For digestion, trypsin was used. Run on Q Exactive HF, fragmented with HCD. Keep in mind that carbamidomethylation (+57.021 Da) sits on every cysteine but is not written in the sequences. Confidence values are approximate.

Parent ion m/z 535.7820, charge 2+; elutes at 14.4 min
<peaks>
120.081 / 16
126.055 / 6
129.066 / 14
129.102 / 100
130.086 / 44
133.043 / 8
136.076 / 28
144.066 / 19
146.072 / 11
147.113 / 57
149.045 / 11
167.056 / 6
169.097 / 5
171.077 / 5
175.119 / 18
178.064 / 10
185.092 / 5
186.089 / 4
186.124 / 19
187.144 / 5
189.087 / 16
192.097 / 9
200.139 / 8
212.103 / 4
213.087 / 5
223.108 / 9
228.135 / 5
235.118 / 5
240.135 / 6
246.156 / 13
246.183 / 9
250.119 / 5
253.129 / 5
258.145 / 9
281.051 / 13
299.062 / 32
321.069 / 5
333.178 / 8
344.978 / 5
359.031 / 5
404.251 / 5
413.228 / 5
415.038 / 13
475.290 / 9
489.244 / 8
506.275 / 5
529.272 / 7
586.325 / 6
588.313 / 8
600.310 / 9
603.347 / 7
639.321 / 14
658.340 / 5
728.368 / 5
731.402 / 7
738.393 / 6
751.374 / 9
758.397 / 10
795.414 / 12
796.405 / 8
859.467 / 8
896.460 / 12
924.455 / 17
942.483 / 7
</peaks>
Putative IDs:
1. GAGARPEVGEK	very strong, 99%
Molecular formula: C44H75N15O16
Calculated mass: 1069.5516 Da
Error: -2.0 ppm
Bond coverage: 7 of 10
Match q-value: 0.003
Peptide ends: one end was not made by the enzyme
Peak assignments:
b2: 129.066
y1-H2O: 129.102
y1-NH3: 130.086
y1: 147.113
b3: 186.089
y2-H2O: 258.145
y3: 333.178
b5: 413.228
b7: 639.321
y6: 658.340
b8: 738.393
b9: 795.414
a10: 896.460
b10: 924.455